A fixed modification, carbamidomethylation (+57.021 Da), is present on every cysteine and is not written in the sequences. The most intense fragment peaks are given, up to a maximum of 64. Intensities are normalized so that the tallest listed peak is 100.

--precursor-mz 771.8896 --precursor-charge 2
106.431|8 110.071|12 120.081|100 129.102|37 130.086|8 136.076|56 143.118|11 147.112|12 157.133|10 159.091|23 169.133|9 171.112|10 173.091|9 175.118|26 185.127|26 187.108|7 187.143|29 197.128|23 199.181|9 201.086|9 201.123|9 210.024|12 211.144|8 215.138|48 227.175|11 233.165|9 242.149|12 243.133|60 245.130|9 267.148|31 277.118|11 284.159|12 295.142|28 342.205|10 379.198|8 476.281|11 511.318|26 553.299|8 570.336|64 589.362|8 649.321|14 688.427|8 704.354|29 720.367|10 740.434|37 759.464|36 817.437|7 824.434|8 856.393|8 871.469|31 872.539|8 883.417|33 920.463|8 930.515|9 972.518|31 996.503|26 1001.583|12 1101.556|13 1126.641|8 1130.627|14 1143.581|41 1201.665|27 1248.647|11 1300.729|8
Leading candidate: FFFETMGIPANLR [0.99]
Elemental formula: C73H107N17O18S
Theoretical neutral mass: 1541.7701 Da
Precursor mass error: -3.5 ppm
Backbone bonds with an ion: 8 of 12
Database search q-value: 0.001
Measured neutral mass: 1541.765 Da
Residues whose order the peaks leave open: P9-L12
Marked peaks: y1 +R (175.118), y5 (570.336), y6²⁺ +I (342.205), y7 +G (740.434), y8 +M (871.469), y9 +T (972.518), y10 +E (1101.556), y11 +F (1248.647), b2 +FF (295.142), y5-NH3 (553.299), a2 (267.148), imm. F (120.081)

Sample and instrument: Experimental condition: organism: human gut metagenome; material: feces; clinical group: healthy; extract: protein fraction from sequential DNA/RNA/protein extraction, in-gel tryptic digest. Enzyme used for proteolysis: trypsin. What were the spectra measured on? Q Exactive HF.